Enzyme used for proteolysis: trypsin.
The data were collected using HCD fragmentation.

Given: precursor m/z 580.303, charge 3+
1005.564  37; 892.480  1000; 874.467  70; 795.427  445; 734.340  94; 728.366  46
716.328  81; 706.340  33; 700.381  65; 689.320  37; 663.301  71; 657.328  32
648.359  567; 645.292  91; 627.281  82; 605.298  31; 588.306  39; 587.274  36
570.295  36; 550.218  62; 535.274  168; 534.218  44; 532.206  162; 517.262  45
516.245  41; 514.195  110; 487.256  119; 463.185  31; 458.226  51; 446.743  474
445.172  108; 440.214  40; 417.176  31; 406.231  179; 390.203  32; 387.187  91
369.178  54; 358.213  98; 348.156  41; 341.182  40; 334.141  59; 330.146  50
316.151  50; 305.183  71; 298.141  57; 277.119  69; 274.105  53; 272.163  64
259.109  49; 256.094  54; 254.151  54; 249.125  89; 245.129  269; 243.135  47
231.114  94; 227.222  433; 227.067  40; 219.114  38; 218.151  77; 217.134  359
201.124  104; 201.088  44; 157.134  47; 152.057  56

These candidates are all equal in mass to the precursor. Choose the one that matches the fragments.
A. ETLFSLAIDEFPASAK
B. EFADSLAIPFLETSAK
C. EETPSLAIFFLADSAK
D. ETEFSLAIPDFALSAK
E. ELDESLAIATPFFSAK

B, namely EFADSLAIPFLETSAK.

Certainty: very strong, 99%
Labelled peaks: 201.124 = y2-NH3 | 217.134 = internal PF-CO | 218.151 = y2 | 219.114 = internal FA | 243.135 = internal LE | 245.129 = internal PF | 249.125 = a2 | 254.151 = internal SLA-H2O | 256.094 = internal ADS-H2O | 259.109 = b2-H2O | 272.163 = internal SLA | 274.105 = internal ADS | 277.119 = b2 | 298.141 = internal DSL-H2O | 305.183 = y3 | 316.151 = internal DSL | 330.146 = b3-H2O | 334.141 = internal FAD | 348.156 = b3 | 358.213 = internal IPF | 387.187 = internal ADSL | 390.203 = internal FLE | 406.231 = y4 | 445.172 = b4-H2O | 446.743 = y8++ | 463.185 = b4 | 487.256 = internal PFLE | 517.262 = y5-H2O | 532.206 = b5-H2O | 535.274 = y5 | 550.218 = b5 | 588.306 = internal PFLET | 645.292 = b6-H2O | 648.359 = y6 | 663.301 = b6 | 706.340 = a7 | 716.328 = b7-H2O | 734.340 = b7 | 795.427 = y7 | 874.467 = y8-H2O | 892.480 = y8 | 1005.564 = y9